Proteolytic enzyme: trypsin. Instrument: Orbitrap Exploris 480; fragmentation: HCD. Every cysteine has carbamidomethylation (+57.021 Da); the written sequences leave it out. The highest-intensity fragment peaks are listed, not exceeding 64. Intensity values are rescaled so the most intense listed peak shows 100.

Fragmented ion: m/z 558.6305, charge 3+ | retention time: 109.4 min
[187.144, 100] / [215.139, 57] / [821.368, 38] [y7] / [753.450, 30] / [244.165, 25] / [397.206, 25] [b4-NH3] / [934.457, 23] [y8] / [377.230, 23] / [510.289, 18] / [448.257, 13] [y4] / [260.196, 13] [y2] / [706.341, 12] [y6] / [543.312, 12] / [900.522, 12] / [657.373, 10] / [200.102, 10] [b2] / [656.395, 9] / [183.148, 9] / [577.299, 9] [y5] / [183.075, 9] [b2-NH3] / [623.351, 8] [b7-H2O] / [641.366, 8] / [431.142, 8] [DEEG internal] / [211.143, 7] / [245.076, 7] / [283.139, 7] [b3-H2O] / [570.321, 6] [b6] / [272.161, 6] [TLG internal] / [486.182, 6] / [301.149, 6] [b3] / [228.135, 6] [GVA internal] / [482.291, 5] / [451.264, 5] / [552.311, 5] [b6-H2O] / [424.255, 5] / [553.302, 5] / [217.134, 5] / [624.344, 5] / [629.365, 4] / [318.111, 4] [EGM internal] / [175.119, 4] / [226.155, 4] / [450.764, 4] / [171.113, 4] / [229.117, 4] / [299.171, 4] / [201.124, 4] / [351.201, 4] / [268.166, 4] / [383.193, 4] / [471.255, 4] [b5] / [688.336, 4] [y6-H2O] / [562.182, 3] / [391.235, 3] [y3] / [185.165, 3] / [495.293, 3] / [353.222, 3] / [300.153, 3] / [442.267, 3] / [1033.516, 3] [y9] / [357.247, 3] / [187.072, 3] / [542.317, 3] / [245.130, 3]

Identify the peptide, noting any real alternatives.
AQTLGVAVLDEEGMLK (99%)
Probably mixed in: TLFPLGEIPK (2+), giving 215.139 (b2), 244.165 (y2), 357.247 (y3), 543.312 (y5), 629.365 (b6), 656.395 (y6), 753.450 (y7)